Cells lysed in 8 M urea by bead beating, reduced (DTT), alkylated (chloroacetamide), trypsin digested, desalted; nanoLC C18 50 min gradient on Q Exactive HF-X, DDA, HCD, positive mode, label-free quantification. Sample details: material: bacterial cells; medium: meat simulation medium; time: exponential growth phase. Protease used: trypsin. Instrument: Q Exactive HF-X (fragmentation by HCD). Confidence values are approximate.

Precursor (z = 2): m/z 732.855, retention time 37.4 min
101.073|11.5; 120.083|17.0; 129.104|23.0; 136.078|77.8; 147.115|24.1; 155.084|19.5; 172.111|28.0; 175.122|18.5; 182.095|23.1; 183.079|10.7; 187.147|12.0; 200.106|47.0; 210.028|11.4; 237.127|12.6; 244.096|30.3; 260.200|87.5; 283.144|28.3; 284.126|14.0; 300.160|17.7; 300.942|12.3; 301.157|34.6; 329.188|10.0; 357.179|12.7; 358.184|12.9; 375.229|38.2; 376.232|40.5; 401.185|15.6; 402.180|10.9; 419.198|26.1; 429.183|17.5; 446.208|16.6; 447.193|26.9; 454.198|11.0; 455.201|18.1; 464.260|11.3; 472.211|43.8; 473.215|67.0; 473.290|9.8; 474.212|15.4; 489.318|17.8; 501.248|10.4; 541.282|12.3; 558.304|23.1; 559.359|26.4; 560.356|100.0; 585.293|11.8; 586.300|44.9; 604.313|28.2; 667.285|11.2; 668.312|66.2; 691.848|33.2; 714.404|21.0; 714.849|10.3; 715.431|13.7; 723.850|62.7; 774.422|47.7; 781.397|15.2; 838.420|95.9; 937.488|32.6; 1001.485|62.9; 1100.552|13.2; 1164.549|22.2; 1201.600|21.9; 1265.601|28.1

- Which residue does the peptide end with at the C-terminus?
  Arginine, i.e. R.

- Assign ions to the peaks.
  838.420  y8
136.078  imm(Y)
668.312  y6
1001.485  y9
723.850  p-H2O^2
774.422  y8-CH4SO
200.106  b2
301.157  b3
937.488  y9-CH4SO
283.144  b3-H2O
604.313  y6-CH4SO
1265.601  y11
172.111  a2
447.193  b4-NH3
182.095  b2-H2O
1164.549  y10
1201.600  y11-CH4SO
175.122  y1
446.208  b4-H2O
781.397  y7
284.126  b3-NH3
1100.552  y10-CH4SO
101.073  a1
667.285  b6-NH3
183.079  b2-NH3
501.248  y9^2

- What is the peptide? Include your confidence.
  QATYYGIGM[Oxidation]STTR - high, 99%

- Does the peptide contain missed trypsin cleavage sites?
  The peptide contains none.